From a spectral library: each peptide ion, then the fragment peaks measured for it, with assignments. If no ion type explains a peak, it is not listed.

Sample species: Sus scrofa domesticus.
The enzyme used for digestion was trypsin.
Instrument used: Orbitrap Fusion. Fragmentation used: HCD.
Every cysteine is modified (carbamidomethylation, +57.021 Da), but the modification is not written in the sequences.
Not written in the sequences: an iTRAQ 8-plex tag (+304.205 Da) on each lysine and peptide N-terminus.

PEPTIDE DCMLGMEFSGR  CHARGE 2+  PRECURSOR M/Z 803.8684
158.093, 0.188 "y1-NH3"
175.120, 0.534 "y1"
215.116, 0.123 "y2-NH3"
302.147, 0.201 "y3-NH3"
319.174, 0.116 "y3"
420.236, 1.000 "b1"
466.242, 0.423 "y4"
552.273, 0.166 "a2"
580.265, 0.272 "b2"
595.279, 0.121 "y5"
683.306, 0.173 "a3"
711.305, 0.258 "b3"
783.344, 0.435 "y7"
824.389, 0.191 "b4"
881.414, 0.350 "b5"
896.432, 0.282 "y8"
1012.442, 0.131 "b6"
1027.478, 0.185 "y9"
1141.488, 0.163 "b7"
1187.500, 0.819 "y10"
Estimated confidence: 0.99